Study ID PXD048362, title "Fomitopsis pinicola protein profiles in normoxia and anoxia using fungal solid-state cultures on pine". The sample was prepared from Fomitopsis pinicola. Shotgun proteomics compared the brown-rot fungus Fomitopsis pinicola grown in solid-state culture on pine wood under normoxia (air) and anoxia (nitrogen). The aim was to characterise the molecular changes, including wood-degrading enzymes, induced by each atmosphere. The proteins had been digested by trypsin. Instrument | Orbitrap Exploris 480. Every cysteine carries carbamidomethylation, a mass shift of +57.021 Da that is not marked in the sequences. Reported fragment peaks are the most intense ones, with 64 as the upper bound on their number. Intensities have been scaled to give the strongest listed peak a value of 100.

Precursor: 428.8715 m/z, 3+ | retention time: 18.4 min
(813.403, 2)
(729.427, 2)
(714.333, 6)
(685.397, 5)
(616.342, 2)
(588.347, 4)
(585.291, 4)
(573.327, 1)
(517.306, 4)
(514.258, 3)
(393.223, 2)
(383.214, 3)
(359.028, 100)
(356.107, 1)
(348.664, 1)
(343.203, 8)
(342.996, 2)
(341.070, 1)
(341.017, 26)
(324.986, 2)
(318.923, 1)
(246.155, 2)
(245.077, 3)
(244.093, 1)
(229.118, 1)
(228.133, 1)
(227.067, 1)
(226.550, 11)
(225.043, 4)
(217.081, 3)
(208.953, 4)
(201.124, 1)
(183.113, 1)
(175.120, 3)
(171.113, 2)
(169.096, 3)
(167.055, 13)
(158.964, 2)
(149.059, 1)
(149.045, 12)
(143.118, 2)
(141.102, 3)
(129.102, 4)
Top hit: VQDEVEAMHAR
Est. probability: 0.90
Modifications: none; Formula: C52H85N17O19S; Calculated monoisotopic mass: 1283.5928 Da; Mass error: -0.1 ppm; Bond coverage: 8 of 10; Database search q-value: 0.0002; Order taken from the database: V1-Q2, D3-E4
Matched peaks:
(813.403, 2) y7
(729.427, 2) unassigned
(714.333, 6) y6
(685.397, 5) unassigned
(616.342, 2) unassigned
(588.347, 4) unassigned
(585.291, 4) y5
(573.327, 1) unassigned
(517.306, 4) unassigned
(514.258, 3) y4
(393.223, 2) unassigned
(383.214, 3) y3
(359.028, 100) unassigned
(356.107, 1) unassigned
(348.664, 1) y6-H2O²⁺
(343.203, 8) unassigned
(342.996, 2) unassigned
(341.070, 1) unassigned
(341.017, 26) unassigned
(324.986, 2) unassigned
(318.923, 1) unassigned
(246.155, 2) y2
(245.077, 3) unassigned
(244.093, 1) unassigned
(229.118, 1) unassigned
(228.133, 1) b2
(227.067, 1) unassigned
(226.550, 11) unassigned
(225.043, 4) unassigned
(217.081, 3) unassigned
(208.953, 4) unassigned
(201.124, 1) unassigned
(183.113, 1) unassigned
(175.120, 3) y1
(171.113, 2) unassigned
(169.096, 3) unassigned
(167.055, 13) unassigned
(158.964, 2) unassigned
(149.059, 1) unassigned
(149.045, 12) unassigned
(143.118, 2) unassigned
(141.102, 3) unassigned
(129.102, 4) unassigned